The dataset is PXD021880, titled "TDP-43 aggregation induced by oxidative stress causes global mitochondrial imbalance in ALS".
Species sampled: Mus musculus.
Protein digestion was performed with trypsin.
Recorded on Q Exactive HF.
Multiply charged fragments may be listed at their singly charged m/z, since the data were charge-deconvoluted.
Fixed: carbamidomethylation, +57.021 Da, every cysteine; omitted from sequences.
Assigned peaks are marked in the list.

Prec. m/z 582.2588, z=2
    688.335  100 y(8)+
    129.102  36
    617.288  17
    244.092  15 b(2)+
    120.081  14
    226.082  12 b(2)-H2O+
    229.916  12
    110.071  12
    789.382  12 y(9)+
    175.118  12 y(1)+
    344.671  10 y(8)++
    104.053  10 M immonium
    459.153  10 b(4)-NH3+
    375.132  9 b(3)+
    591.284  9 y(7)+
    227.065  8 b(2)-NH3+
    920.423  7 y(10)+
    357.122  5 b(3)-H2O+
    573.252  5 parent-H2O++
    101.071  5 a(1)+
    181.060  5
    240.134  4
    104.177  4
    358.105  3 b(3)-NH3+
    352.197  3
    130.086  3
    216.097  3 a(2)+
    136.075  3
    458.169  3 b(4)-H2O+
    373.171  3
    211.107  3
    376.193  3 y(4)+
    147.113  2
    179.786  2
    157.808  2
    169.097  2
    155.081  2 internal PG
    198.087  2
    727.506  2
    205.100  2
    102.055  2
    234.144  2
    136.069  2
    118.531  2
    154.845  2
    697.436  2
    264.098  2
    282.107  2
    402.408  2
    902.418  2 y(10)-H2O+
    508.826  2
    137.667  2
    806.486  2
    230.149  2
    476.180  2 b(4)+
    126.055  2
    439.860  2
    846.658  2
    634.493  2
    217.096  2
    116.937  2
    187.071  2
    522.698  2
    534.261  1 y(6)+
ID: QDMTPGGTSGGR (prob. 0.99)
Modifications: none
Theoretical neutral mass: 1162.5037 Da
Precursor error: -0.5 ppm
Explained intensity: 59%
Cleavages seen: 7 of 11
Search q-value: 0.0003
Measured neutral mass: 1162.503 Da